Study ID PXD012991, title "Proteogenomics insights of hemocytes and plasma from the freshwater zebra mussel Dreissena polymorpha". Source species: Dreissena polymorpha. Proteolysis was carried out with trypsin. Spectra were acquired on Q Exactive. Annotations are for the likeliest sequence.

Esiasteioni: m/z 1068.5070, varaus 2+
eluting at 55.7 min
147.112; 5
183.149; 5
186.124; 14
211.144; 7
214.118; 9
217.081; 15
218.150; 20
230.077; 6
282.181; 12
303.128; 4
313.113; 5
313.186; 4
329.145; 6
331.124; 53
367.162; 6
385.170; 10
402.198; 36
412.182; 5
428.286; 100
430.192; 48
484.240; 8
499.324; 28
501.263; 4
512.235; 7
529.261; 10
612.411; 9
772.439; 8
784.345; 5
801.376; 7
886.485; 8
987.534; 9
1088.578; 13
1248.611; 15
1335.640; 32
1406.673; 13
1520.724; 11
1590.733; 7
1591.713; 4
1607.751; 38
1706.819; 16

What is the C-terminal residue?
K, that is, lysine.

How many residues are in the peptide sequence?
20 amino acid residues.

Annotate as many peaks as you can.
y1 (147.112), int PL-CO (183.149), int NV-CO (186.124), int PL (211.144), int NV (214.118), b2 (217.081), y2 (218.150), int DN (230.077), int LAP (282.181), a3 (303.128), b3-H2O (313.113), int NVV (313.186), int DNV (329.145), b3 (331.124), a4 (402.198), b4-H2O (412.182), y4 (428.286), b4 (430.192), y5 (499.324), a5 (501.263), b5-NH3 (512.235), b5 (529.261), y6 (612.411), y7 (772.439), b8-NH3 (784.345), b8 (801.376), y8 (886.485), y9 (987.534), y10 (1088.578), y11 (1248.611), y12 (1335.640), y13 (1406.673), y14 (1520.724), y15-NH3 (1590.733), y15 (1607.751), y16 (1706.819)

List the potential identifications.
1) TDNVVSNASC(cam)TTNC(cam)LAPLAK: 99%

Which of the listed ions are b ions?
b2, b3, b4, b5 and b8.

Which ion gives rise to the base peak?
The peak at m/z 428.286 is y4: the last 4 residues (PLAK), charge 1+.

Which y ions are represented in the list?
y1, y2, y4, y5, y6, y7, y8, y9, y10, y11, y12, y13, y14, y15 and y16.

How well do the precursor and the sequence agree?
The theoretical m/z is 1068.5066, which gives an error of +0.3 ppm.